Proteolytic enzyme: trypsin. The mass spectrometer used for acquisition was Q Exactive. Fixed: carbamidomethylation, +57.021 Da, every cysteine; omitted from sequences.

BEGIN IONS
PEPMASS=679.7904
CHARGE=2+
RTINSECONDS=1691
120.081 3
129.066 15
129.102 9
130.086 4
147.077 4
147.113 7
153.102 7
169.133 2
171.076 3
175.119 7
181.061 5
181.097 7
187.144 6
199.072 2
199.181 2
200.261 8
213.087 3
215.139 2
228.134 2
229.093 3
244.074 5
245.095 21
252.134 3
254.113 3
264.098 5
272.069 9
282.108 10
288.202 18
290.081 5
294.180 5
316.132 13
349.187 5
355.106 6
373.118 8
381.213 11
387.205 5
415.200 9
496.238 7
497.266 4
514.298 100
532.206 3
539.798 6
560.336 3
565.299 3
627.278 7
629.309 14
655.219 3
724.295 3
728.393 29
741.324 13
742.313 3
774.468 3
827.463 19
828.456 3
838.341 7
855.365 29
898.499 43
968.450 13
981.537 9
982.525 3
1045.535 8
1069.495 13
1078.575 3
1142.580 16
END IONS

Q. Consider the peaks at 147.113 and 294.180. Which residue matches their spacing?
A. Here the gap is 147.067, a match for phenylalanine (F) with its residue mass of 147.068.

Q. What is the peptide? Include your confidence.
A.
- ECTLNNMDSFK (99%)

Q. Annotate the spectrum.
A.
imm. F 120.081
y1-H2O 129.102
y1-NH3 130.086
y1 147.113
b2-H2O 272.069
b2 290.081
y2 294.180
b3-H2O 373.118
y3 381.213
y4 496.238
y5 627.278
y6-NH3 724.295
y6 741.324
y7-NH3 838.341
y7 855.365
y8 968.450
y9 1069.495
Another precursor seems to contribute: TDPM[Oxidation]AVVDPELR (2+, m/z 679.83): y1 175.119, y2 288.202, y4 514.298, b5 532.206, y6 728.393, y7 827.463, y8 898.499, y9 1045.535, y10 1142.580